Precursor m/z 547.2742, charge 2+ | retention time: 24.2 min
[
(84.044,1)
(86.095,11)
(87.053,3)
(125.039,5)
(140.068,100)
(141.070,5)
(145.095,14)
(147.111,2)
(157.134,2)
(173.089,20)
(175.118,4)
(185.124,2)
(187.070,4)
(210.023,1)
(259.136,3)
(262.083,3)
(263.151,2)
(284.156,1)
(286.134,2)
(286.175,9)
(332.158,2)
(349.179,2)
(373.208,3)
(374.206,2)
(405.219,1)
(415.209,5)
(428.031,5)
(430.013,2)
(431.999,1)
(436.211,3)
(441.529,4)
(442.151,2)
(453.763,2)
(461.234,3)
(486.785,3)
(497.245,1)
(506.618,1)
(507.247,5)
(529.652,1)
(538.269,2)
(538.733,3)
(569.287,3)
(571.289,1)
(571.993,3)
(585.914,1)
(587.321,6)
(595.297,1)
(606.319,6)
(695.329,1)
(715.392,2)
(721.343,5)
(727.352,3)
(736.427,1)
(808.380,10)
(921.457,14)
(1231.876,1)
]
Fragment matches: 175.118 y1, 349.179 y3, 436.211 y4, 507.247 y5, 606.319 y6, 721.343 y7, 808.380 y8, 921.457 y9, 461.234 y9^2+, 173.089 b2, 286.175 b3, 373.208 b4, 332.158 y3-17, 569.287 b6-18, 727.352 b8-18, 145.095 a2, 538.269 precursor-18^2+, 86.095 immonium L/I
Best candidate: TALSDVASSSR
Assignment confidence: fairly confident, 90%
Other candidates: n/a
Modifications: none; Calculated mass: 1092.5411 Da; Precursor mass error: -6.6 ppm; Intensity explained: 38%; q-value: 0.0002; Order taken from the database: T1-A2

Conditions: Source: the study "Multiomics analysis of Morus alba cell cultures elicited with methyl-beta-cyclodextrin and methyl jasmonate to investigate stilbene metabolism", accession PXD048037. The biological source of the sample is Morus alba. Sample conditions: material: suspension culture cells; extract: total protein, phenol extraction, tryptic digest. Proteolysis was carried out with trypsin. Peptides were fragmented with CID and the spectra were recorded on 6550 iFunnel Q-TOF LC/MS.